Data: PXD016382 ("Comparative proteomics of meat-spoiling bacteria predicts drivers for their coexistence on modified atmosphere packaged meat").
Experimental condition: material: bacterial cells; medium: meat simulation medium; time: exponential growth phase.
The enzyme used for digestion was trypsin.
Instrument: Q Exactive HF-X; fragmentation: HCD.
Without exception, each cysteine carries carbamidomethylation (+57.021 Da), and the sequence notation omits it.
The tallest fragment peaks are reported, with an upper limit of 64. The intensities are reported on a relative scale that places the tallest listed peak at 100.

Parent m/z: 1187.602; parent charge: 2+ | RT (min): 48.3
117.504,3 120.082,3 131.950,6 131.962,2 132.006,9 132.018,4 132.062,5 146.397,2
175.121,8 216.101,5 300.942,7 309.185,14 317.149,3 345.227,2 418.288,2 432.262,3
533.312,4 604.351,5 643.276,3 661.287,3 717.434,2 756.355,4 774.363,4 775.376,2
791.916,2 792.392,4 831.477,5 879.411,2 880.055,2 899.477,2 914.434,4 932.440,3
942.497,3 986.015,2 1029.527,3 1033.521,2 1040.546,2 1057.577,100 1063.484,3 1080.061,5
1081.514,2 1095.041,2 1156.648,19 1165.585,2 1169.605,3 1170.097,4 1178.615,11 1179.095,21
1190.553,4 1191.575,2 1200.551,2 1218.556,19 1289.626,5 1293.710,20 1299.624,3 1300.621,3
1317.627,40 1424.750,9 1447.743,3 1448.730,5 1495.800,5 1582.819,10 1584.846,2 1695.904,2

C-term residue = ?
Arginine (R)

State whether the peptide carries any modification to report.
None to report.

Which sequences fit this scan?
SQTSSSTLSAMHVPENLATSAVR
Estimated probability: 99%

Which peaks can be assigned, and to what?
175.121 y1 | 216.101 b2 | 317.149 b3 | 345.227 y3 | 432.262 y4 | 533.312 y5 | 604.351 y6 | 661.287 b7-H2O | 717.434 y7 | 791.916 y15 2+ | 831.477 y8 | 879.411 b9 | 932.440 b10-H2O | 942.497 y18 2+ | 986.015 y19 2+ | 1029.527 y20 2+ | 1040.546 y10-NH3 | 1057.577 y10 | 1063.484 b11-H2O | 1080.061 y21 2+ | 1156.648 y11 | 1179.095 precursor-NH3 2+ | 1200.551 b12-H2O | 1218.556 b12 | 1289.626 a13 | 1293.710 y12 | 1299.624 b13-H2O | 1300.621 b13-H2O M+1 | 1317.627 b13 | 1424.750 y13 | 1495.800 y14 | 1582.819 y15 | 1695.904 y16

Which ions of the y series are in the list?
y1, y3, y4, y5, y6, y7, y8, y10, y11, y12, y13, y14, y15, y16, y18, y19, y20 and y21.